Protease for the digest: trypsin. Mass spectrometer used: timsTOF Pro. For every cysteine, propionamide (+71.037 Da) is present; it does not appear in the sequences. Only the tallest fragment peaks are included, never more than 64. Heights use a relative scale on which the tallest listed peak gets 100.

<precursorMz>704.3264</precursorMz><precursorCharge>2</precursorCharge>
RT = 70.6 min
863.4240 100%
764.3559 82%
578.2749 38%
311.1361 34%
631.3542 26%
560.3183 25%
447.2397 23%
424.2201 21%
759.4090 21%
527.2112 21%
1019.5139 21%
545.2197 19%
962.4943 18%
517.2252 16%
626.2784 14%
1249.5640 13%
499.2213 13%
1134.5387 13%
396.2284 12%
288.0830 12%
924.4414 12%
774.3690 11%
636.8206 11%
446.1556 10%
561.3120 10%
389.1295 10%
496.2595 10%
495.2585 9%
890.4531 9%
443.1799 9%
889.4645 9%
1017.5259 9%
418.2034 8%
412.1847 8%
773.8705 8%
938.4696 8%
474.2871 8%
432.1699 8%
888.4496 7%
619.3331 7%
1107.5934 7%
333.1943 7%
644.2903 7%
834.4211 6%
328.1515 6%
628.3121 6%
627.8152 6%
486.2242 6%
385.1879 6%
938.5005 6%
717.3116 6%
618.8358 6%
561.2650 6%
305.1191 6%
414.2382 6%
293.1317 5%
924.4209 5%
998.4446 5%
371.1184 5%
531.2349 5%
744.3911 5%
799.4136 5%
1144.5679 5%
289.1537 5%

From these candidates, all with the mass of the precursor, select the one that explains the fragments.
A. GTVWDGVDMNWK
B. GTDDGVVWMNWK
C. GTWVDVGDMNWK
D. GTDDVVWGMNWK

B
Looking at matched b and y ions, we get 4 for A, 13 for B, 4 for C and 7 for D.

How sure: near certain, 99%
Labelled peaks: y6 (863.4240), y5 (764.3559), y4 (578.2749), y3 (447.2397), b6-H2O (527.2112), y8 (1019.5139), b6 (545.2197), y7 (962.4943), a6 (517.2252), b7-H2O (626.2784), y10 (1249.5640), y9 (1134.5387), int DDG (288.0830), b5 (446.1556), b4 (389.1295), int WMN (432.1699), y2 (333.1943), b7 (644.2903), b4-H2O (371.1184), int VWMN (531.2349)